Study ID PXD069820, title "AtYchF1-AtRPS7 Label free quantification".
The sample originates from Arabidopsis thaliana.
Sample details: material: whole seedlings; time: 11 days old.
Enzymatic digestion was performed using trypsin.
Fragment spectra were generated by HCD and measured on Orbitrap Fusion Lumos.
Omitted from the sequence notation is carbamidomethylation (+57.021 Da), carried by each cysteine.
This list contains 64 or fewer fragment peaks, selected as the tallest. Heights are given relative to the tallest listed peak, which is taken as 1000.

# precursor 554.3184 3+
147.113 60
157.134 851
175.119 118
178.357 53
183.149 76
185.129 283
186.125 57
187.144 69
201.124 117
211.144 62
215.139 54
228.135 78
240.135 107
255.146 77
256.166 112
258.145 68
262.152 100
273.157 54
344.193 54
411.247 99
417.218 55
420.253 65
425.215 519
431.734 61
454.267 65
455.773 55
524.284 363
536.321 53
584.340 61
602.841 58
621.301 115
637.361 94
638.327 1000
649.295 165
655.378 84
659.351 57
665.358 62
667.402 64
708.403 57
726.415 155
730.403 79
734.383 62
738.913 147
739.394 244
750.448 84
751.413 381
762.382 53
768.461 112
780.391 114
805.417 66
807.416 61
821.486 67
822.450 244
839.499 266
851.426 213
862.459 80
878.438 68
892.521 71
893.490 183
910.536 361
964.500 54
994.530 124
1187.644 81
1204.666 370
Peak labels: 157.134 (a2), 175.119 (y1), 183.149 (internal-PL-CO), 185.129 (b2), 187.144 (internal-LT-CO), 211.144 (internal-PL), 215.139 (internal-LT), 228.135 (internal-LN), 240.135 (internal-IGS-H2O), 255.146 (internal-GSK-H2O), 256.166 (internal-AAL), 258.145 (internal-IGS), 262.152 (y2), 273.157 (internal-GSK), 411.247 (b9-H2O^2), 420.253 (b9^2), 425.215 (y3), 454.267 (internal-PLTAA), 455.773 (b10^2), 524.284 (y4), 536.321 (b6-H2O), 602.841 (y11^2), 621.301 (y5-NH3), 638.327 (y5), 730.403 (y14-NH3^2), 734.383 (y6-NH3), 738.913 (y14^2), 750.448 (b8-H2O), 751.413 (y6), 768.461 (b8), 805.417 (y7-NH3), 821.486 (b9-H2O), 822.450 (y7), 839.499 (b9), 892.521 (b10-H2O), 893.490 (y8), 910.536 (b10), 994.530 (y9), 1187.644 (y11-NH3), 1204.666 (y11)
Suggested sequence: AIGSKPLTAALNVYSR, 99%
Modifications: none | Molecular formula: C74H125N21O22 | Calculated monoisotopic mass: 1659.9308 Da | Cleavage: one end was not made by the enzyme | Stretches of unproven order: A1-I2, G3-K5, P6-L7